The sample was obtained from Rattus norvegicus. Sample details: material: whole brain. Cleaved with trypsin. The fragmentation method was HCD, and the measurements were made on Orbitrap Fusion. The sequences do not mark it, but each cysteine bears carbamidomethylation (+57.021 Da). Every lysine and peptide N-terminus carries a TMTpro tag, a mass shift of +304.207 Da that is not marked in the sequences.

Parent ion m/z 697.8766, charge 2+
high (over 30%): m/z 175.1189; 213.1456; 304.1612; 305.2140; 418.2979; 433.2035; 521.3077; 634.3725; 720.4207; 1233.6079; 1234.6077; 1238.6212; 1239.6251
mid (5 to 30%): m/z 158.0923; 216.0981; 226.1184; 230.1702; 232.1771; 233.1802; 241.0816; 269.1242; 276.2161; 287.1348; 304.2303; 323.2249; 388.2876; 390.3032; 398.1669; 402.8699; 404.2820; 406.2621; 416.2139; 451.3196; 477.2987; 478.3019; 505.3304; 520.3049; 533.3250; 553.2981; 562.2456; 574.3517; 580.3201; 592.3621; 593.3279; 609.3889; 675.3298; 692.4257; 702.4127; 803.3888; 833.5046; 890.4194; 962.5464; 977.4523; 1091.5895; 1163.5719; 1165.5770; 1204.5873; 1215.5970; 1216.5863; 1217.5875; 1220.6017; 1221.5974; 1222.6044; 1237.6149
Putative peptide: LSSQLEEER [99%]
Formula: C52[13C]7H100N14[15N]2O22
Precursor error: +0.9 ppm
Share of listed intensity explained: 45%
Cleavages seen: 8 of 8
Protein: CTTNBP2 N-terminal like (Cttnbp2nl, A0ABK0LXY2)
Protein positions: 202-210
Precursor neutral mass: 1393.739 Da
Annotated peaks:
ion	m/z
y1	175.1189
y2	304.1612
b4	720.4207
cleaved tag	305.2140
b1	418.2979
y3	433.2035
y8	977.4523
y1-NH3	158.0923
a1	390.3032
b2	505.3304
b6	962.5464
y2-NH3	287.1348
b3-H2O	574.3517
b5	833.5046
y5	675.3298
b4-H2O	702.4127
int SSQL	416.2139
b3	592.3621
y4	562.2456
a4	692.4257
b7	1091.5895
y7	890.4194
y6	803.3888